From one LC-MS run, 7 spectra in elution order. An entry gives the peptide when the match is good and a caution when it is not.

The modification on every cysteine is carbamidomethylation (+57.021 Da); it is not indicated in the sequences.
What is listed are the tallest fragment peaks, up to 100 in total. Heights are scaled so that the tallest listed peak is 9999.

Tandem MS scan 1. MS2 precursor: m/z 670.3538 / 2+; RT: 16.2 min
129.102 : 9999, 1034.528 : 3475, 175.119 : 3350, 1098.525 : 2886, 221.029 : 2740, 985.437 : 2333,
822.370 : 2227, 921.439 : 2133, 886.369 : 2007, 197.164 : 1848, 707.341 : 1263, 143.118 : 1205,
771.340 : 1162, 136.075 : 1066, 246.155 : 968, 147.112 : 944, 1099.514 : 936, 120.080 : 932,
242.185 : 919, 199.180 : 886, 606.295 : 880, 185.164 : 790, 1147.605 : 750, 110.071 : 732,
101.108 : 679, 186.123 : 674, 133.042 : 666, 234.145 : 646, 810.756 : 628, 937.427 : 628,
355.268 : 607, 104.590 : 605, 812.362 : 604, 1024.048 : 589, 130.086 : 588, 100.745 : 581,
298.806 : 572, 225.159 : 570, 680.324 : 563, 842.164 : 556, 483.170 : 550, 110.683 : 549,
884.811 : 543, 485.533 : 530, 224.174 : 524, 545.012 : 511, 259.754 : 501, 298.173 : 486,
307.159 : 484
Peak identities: a1 at 101.108, imm Y at 136.075, y1 at 175.119, b2-H2O at 224.174, b2-NH3 at 225.159, b2 at 242.185, y2 at 246.155, b3 at 355.268, y6-CH4SO at 606.295, y7-CH4SO at 707.341, y7 at 771.340, y8-CH4SO at 822.370, y8 at 886.369, y9-CH4SO at 921.439, y9 at 985.437, y10-CH4SO at 1034.528, y10 at 1098.525, y11-CH4SO at 1147.605
Suggested sequence: KIIVDTYGGM[+15.9949]AR
How sure: 30%
Also possible: KIIVD[+14.0157]TYGGM[+15.9949]GR, 25%; KIIVDTYGGM[+15.9949]GR[+14.0157], 15%; KIIVDTYGGMSR, 10%

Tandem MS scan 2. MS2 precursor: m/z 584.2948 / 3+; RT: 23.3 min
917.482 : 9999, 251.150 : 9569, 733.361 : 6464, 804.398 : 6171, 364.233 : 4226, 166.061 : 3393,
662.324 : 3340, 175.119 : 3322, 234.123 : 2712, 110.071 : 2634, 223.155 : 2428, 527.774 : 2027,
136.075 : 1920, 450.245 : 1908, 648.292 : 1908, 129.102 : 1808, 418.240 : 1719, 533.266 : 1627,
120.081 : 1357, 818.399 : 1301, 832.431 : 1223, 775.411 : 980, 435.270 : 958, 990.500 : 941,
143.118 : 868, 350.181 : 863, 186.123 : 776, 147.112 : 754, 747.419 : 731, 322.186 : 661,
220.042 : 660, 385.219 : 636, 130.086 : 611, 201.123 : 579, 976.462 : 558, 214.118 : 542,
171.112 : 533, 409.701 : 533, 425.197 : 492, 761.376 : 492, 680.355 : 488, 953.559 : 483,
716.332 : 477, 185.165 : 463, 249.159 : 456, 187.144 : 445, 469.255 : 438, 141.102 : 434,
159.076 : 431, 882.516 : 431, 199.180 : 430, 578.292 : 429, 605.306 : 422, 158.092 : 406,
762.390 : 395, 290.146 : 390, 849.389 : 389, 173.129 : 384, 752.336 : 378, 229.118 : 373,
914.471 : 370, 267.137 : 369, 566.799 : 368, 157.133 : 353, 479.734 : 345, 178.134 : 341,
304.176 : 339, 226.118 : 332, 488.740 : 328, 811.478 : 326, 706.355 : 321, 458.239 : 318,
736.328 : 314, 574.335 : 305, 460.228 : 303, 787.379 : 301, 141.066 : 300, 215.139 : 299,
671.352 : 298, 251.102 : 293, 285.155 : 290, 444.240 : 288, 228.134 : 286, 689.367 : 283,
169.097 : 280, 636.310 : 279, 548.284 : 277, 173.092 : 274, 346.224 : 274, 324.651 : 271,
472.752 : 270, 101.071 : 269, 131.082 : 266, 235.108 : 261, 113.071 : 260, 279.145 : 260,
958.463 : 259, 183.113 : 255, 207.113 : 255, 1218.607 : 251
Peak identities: none
Suggested sequence: unknown

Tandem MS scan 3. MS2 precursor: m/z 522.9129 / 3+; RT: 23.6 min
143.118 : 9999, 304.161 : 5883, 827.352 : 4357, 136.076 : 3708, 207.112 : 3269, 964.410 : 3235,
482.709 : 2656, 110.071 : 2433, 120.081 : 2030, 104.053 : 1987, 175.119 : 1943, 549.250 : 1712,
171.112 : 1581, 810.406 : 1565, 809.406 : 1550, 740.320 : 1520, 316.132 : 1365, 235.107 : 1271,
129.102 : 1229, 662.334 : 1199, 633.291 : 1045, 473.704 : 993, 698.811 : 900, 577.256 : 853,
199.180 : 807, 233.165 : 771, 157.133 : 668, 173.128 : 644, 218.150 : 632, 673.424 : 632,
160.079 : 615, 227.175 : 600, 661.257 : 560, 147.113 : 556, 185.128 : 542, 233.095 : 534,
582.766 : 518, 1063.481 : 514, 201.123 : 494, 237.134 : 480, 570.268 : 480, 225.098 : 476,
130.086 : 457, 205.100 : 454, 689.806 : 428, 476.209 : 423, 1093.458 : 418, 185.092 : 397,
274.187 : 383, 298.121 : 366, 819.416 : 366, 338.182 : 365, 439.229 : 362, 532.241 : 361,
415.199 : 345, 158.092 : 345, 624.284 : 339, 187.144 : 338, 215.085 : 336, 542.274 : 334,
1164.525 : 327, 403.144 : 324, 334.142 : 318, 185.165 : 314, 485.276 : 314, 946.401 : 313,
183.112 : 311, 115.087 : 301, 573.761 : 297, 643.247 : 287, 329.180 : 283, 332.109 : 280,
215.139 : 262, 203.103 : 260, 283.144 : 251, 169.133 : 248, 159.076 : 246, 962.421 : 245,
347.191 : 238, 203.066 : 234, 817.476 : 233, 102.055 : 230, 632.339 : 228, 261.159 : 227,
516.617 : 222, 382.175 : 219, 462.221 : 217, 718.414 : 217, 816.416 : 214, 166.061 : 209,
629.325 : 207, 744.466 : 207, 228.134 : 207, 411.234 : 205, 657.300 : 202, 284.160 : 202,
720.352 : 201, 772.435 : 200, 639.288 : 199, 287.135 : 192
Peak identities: imm M at 104.053, imm H at 110.071, imm Y at 136.076, a2 at 143.118, y1-NH3 at 158.092, internal-TG at 159.076, b2 at 171.112, internal-TV-CO at 173.128, y1 at 175.119, internal-TV-H2O at 183.112, internal-TT-H2O at 185.092, internal-TV at 201.123, internal-TT at 203.103, internal-MT-CO at 205.100, internal-MT-H2O at 215.085, internal-HS at 225.098, internal-MT at 233.095, internal-VH at 237.134, y2-NH3 at 287.135, y2 at 304.161, internal-MTT-H2O at 316.132, internal-MTT at 334.142, internal-TVH at 338.182, internal-TGDQ[+0.9840] at 403.144, internal-TTVH at 439.229, y8-H2O++ at 473.704, y4 at 476.209, y8++ at 482.709, y9++ at 532.241, y10-H2O++ at 573.761, y5 at 577.256, y10++ at 582.766, y11-H2O++ at 624.284, y11++ at 633.291, y12-H2O++ at 689.806, y12++ at 698.811, y6 at 740.320, y7 at 827.352, y8-H2O at 946.401, y8 at 964.410, y9 at 1063.481, y10 at 1164.525
Suggested sequence: GIMTTVHSYTGDQ[+0.9840]R
How sure: 99%

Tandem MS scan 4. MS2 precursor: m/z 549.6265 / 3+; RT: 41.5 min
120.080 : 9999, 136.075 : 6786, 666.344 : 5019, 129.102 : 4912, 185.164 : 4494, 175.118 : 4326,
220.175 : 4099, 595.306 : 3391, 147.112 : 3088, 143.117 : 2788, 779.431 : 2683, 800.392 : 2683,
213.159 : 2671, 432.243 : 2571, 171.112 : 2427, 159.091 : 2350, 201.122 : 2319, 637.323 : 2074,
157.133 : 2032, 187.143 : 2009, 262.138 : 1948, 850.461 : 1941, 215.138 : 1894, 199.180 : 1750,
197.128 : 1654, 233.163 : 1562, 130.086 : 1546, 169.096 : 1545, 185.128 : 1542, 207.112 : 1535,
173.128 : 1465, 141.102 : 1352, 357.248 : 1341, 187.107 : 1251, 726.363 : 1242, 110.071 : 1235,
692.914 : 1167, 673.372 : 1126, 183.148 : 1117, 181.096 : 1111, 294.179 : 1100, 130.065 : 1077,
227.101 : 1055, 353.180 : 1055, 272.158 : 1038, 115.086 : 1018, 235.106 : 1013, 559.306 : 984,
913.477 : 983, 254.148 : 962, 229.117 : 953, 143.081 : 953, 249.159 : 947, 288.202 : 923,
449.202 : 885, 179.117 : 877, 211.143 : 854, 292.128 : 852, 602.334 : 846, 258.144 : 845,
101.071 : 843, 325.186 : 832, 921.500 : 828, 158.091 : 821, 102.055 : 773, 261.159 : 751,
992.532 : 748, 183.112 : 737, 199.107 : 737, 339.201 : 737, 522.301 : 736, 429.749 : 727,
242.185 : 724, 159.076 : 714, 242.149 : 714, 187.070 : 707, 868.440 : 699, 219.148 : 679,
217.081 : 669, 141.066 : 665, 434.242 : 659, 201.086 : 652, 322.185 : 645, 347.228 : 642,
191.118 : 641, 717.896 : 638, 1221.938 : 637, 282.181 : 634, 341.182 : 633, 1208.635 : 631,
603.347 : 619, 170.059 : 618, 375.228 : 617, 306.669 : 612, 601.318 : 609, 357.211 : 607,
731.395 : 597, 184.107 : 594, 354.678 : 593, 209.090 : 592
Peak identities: imm E at 102.055, y1-H2O at 129.102, y1-NH3 at 130.086, imm Y at 136.075, y1 at 147.112, a2 at 185.164, b2 at 213.159, y2 at 262.138, internal-AYG at 292.128, internal-PTAA at 341.182, y3-H2O at 357.211, y4 at 432.243, internal-YGLD at 449.202, y5 at 595.306, y6 at 666.344, b7 at 726.363, y7 at 779.431, y8 at 850.461, b9 at 868.440, y9 at 921.500, y10 at 992.532
Suggested sequence: IVN[+0.9840]EPTAAALAYGLDK
How sure: 95%

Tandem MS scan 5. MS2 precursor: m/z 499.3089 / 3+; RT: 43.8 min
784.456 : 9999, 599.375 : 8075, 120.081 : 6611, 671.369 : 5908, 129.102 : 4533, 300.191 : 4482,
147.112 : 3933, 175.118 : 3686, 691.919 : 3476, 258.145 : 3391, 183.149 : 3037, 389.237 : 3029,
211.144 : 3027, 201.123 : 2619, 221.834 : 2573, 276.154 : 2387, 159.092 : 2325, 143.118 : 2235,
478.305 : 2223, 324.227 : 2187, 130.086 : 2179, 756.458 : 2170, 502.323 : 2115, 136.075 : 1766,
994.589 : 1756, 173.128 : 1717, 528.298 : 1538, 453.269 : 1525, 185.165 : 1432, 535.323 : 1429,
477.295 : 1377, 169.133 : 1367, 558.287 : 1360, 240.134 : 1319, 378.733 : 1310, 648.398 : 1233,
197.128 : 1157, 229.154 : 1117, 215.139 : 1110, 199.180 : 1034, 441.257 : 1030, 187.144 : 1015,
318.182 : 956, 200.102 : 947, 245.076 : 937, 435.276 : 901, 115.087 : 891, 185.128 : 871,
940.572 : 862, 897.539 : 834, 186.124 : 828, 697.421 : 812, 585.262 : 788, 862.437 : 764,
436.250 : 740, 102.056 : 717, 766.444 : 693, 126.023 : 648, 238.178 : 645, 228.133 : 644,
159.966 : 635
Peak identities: imm E at 102.056, y1-H2O at 129.102, y1-NH3 at 130.086, y1 at 147.112, a2 at 173.128, internal-LP-CO at 183.149, b2 at 201.123, internal-LP at 211.144, y2-H2O at 258.145, y2 at 276.154, y5++ at 300.191, internal-LLP at 324.227, y3 at 389.237, internal-PLLE at 453.269, y4 at 502.323, y5 at 599.375, y11++ at 648.398, b6 at 671.369, y12++ at 691.919, a7 at 756.458, b7-H2O at 766.444, b7 at 784.456, b8 at 897.539, y8 at 940.572, b9 at 994.589
Suggested sequence: ISNVK[+14.0157]DLLPLLEK
How sure: 80%

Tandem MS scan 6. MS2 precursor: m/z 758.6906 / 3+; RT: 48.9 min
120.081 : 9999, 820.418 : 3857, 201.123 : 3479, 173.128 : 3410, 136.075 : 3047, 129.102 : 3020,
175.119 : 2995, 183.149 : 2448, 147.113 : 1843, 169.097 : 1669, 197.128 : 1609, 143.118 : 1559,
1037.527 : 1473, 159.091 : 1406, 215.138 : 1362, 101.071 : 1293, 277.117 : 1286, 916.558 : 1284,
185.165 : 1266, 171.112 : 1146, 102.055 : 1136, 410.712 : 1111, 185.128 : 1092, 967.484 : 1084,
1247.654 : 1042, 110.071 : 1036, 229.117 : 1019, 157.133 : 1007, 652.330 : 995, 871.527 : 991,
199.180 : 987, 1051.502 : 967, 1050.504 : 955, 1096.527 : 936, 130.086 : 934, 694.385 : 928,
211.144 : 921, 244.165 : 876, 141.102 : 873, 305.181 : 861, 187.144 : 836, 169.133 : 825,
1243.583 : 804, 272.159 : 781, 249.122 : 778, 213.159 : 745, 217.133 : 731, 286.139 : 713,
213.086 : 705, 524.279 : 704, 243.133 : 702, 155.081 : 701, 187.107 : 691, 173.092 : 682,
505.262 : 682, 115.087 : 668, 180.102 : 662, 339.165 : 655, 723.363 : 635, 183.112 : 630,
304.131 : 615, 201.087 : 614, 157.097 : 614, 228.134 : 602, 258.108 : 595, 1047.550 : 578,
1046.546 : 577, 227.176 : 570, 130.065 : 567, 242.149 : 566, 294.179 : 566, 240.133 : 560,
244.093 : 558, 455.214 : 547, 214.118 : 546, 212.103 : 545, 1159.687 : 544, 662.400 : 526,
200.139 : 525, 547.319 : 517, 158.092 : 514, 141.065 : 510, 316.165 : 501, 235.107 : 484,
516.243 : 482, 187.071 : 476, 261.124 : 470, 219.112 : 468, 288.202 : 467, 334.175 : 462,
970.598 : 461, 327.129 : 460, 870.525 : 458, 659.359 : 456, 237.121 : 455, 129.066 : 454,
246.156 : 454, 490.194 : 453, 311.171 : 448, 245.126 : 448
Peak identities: imm E at 102.055, imm F at 120.081, y1-H2O at 129.102, y1-NH3 at 130.086, y1 at 147.113, imm W at 159.091, a2 at 173.128, b2-H2O at 183.112, b2 at 201.123, a3 at 244.165, internal-AEG at 258.108, b3 at 272.159, internal-M[+15.9949]GV at 304.131, y3 at 305.181, internal-FPA at 316.165, y8++ at 410.712, y5 at 505.262, internal-PAFAE at 516.243, y6 at 652.330, y7 at 723.363, y8 at 820.418, y9 at 967.484, y10 at 1096.527, y11 at 1243.583
Suggested sequence: TVAWN[+0.9840]GPM[+15.9949]GVFEFPAFAEGTK with an M+1 precursor
How sure: 90%

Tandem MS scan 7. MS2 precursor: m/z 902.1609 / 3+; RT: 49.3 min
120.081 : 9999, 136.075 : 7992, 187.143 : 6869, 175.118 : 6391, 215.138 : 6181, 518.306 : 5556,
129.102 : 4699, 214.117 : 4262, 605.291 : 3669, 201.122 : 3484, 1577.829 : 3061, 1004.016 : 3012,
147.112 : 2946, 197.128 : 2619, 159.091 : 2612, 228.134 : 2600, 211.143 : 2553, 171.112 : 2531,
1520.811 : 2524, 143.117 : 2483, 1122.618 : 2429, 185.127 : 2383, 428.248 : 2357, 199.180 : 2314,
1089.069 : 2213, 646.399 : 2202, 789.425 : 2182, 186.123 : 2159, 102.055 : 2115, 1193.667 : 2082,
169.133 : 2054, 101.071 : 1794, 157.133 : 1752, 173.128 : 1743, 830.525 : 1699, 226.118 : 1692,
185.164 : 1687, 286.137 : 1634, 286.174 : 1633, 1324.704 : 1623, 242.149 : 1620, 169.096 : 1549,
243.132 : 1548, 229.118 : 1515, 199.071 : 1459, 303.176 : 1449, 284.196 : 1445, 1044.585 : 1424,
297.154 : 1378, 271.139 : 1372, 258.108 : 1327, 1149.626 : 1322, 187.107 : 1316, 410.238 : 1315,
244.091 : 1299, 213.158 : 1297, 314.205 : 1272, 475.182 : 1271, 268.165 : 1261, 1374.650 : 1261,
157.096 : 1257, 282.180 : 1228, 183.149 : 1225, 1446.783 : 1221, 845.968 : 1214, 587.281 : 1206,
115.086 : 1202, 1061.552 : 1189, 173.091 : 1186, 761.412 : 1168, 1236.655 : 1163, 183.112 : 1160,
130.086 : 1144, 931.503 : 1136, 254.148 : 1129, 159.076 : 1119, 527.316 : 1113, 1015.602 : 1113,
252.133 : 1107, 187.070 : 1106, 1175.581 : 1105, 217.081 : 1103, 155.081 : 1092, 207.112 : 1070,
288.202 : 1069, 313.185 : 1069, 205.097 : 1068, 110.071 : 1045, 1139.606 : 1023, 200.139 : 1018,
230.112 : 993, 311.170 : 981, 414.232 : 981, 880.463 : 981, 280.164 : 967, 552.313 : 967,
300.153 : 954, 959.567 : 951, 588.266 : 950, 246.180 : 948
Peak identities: imm E at 102.055, imm F at 120.081, imm Y at 136.075, y1 at 175.118, a2 at 187.143, b2-H2O at 197.128, b2 at 215.138, internal-GIG at 228.134, internal-GPV at 254.148, internal-LGP at 268.165, internal-NVG at 271.139, internal-DLG at 286.137, internal-VNV at 313.185, b3 at 314.205, b4-H2O at 410.238, b4 at 428.248, y4 at 518.306, b5 at 527.316, y5 at 646.399, y14++ at 789.425, y7 at 830.525, y15++ at 845.968, y8 at 959.567, y19++ at 1004.016, y21++ at 1089.069, y9 at 1122.618, y10 at 1193.667, y24-NH3++ at 1236.655, y11 at 1324.704, y13 at 1520.811, y14 at 1577.829
Suggested sequence: TIVNVGIGGSDLGPVMAYEALKPFVR with an M+1 precursor
How sure: 99%

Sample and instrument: Experimental condition: organism: Homo sapiens; material: ancient dental calculus; protein fraction: insoluble (GuHCl). Protease: trypsin.